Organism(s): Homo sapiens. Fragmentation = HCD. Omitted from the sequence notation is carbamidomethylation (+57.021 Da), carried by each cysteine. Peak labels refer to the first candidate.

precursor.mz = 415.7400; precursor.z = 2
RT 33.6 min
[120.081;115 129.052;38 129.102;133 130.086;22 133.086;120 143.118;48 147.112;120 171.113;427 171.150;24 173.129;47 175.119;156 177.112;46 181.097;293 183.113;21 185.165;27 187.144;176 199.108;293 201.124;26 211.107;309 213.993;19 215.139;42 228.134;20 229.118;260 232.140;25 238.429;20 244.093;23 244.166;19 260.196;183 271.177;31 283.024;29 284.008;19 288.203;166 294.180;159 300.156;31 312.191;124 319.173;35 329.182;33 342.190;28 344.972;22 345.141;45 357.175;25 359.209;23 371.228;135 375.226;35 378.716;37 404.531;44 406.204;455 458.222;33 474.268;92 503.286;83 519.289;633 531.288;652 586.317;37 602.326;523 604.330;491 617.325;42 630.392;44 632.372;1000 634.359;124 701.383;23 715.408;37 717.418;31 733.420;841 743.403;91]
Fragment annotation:
- y1 +R, 175.12
- y2 +G, 232.14
- y3 +S, 319.17
- y4 +S, 406.20
- y5 +L, 519.29
- y6 +L, 632.37
- y7 +T, 733.42
- b2 +PT, 199.11
- b3 +L, 312.19
- y7-H2O, 715.41
- b2-H2O, 181.10
- b3-H2O, 294.18
- a2, 171.11
- int. LS-CO, 173.13
- int. LS-H2O, 183.11
- int. TL-CO, 187.14
- int. LS, 201.12
- int. TL, 215.14
Peptide matches:
1. PTLLSSGR, probability 99%
Formula: C35H63N11O12
Monoisotopic mass: 829.4658 Da
Mass error: -0.4 ppm
Protein: Protein-L-isoaspartate(D-aspartate) O-methyltransferase (PCMT1, P22061)
Location: 128-135
Protein's organism: Homo sapiens
Measured neutral mass: 829.465 Da
Order taken from the database: none